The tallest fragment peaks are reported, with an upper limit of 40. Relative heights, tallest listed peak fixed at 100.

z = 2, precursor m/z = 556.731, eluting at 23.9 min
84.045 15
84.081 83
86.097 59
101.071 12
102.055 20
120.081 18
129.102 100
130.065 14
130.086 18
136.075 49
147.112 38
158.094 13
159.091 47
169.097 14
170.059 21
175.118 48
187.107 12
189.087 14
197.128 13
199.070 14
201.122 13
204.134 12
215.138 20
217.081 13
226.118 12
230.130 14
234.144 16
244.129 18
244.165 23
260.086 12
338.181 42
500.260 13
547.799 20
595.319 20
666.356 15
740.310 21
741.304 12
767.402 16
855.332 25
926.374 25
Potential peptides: {"WANQC[+57.0215]N[+0.9840]YR": 0.60, "WAN[+0.9840]QC[+57.0215]NYR": 0.30, "WANQ[+0.9840]C[+57.0215]NYR": 0.05}
The doubt is over which residue is modified.
Taxon: Homo sapiens
Marked peaks (first sequence): 136.08 [imm(Y)]; 175.12 [y1+]; 159.09 [imm(W)]; 338.18 [y2+]; 855.33 [y6+]; 926.37 [y7+]; 84.05 [imm(Q-NH3)]; 230.13 [a2+]; 158.09 [y1-NH3+]; 101.07 [imm(Q)]

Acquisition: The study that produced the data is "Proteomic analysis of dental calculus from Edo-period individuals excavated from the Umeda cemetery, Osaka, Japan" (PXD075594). Sample species: Homo sapiens. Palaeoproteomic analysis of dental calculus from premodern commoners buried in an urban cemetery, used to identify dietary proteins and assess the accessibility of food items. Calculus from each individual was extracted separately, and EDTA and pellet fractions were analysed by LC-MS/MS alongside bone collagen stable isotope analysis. Experimental condition: material: dental calculus (archaeological). The protein sample was treated with trypsin for digestion. The measurements used Q Exactive Plus as the mass spectrometer and HCD for fragmentation.